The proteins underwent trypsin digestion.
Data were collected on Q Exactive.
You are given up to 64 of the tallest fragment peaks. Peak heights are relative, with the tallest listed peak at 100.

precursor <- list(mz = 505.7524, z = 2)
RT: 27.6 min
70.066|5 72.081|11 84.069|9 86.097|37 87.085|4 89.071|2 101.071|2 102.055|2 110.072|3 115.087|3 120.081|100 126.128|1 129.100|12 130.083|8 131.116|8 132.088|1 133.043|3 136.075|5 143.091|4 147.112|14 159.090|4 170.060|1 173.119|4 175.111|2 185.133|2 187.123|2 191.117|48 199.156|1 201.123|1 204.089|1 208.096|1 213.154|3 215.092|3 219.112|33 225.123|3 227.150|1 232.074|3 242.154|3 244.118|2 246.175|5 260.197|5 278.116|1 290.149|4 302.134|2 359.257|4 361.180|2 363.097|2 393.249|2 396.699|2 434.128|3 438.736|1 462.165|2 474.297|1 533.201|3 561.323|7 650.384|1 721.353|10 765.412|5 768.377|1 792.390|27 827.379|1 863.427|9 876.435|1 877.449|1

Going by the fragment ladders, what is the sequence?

The precursor is at m/z 505.7524, its charge is 2+, and its neutral mass is 1009.490 Da.

Stepping through the y ions from the C-terminus, beginning from water plus a proton (19.018):
y1 147.112: +128.094 = K
y2 260.197: +113.085 = L/I
y 561.323: +301.126 = a mass that would fit D + W
y 721.353: +160.030 = C(+57.02)
y 792.390: +71.037 = A
y 863.427: +71.037 = A
What is left from the last y ion to MH+: 147.07 = F

b series, N-terminal end first, starting from the mass of a proton (1.007):
b2 219.112: +218.105 = a mass that would fit A + F
b3 290.149: +71.037 = A

What the steps support is FAAC(cam)[301.126]LK; they leave the rest open. Mass does not tell L from I, so L stands for either.

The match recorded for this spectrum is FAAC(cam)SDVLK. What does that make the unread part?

SDV weighs 301.127, for the gap of 301.126.
Calculated mass 1009.490 Da; observed 1009.490 Da.

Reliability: 0.99
Assigned peaks:
- imm V, 72.081
- imm L/I, 86.097
- imm F, 120.081
- imm C(cam), 133.043
- y1, 147.112
- a2, 191.117
- b2, 219.112
- int(AC(cam)), 232.074
- y2, 260.197
- b3, 290.149
- int(SDV), 302.134
- y6(2+), 361.180
- int(C(cam)SD), 363.097
- y7(2+), 396.699
- int(C(cam)SDV), 462.165
- y5, 561.323
- y6, 721.353
- y7, 792.390
- y8, 863.427